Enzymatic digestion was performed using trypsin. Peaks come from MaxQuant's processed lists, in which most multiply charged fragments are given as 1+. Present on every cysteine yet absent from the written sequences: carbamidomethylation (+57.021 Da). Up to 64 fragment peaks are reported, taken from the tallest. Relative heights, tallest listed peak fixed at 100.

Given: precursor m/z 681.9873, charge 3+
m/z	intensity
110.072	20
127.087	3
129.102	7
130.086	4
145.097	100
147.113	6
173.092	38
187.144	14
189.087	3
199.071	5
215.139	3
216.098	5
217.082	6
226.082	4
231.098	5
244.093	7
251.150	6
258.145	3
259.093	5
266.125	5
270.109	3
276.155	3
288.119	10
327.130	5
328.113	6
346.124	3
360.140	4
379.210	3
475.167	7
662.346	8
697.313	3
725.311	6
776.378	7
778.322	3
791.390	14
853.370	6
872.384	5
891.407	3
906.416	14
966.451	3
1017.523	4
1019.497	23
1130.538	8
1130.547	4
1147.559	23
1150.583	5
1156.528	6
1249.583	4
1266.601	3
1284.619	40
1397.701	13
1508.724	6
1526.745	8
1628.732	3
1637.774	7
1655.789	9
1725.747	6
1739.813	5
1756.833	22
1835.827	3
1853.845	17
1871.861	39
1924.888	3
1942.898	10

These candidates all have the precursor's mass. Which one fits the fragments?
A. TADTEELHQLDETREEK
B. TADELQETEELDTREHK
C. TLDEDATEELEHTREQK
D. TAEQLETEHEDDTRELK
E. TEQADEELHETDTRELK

A, that is, TADTEELHQLDETREEK. Tally of matched b and y ions: 16 for A, 6 for B, 3 for C, 4 for D and 3 for E.

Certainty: 99%
Marked peaks: y(1) at 147.113; y(2) at 276.155; y(5) at 662.346; y(6) at 791.390; y(7) at 906.416; y(8) at 1019.497; y(9) at 1147.559; y(10) at 1284.619; y(11) at 1397.701; y(12) at 1526.745; y(13) at 1655.789; y(14) at 1756.833; y(15) at 1871.861; y(16) at 1942.898; b(2) at 173.092; b(3) at 288.119; y(1)-H2O at 129.102; y(1)-NH3 at 130.086; y(2)-H2O at 258.145; y(9)-NH3 at 1130.538; y(10)-H2O at 1266.601; y(12)-H2O at 1508.724; y(13)-H2O at 1637.774; y(14)-NH3 at 1739.813; y(15)-H2O at 1853.845; y(16)-H2O at 1924.888; b(3)-H2O at 270.109; a(2) at 145.097; internal DT-CO at 189.087; internal DT-H2O at 199.071; internal DT at 217.082; internal TE at 231.098; internal LH at 251.150; internal EE at 259.093; internal HQ at 266.125; internal DTE-H2O at 328.113; internal DTE at 346.124; internal TEE at 360.140; internal LHQ at 379.210; internal DTEE at 475.167; immonium H at 110.072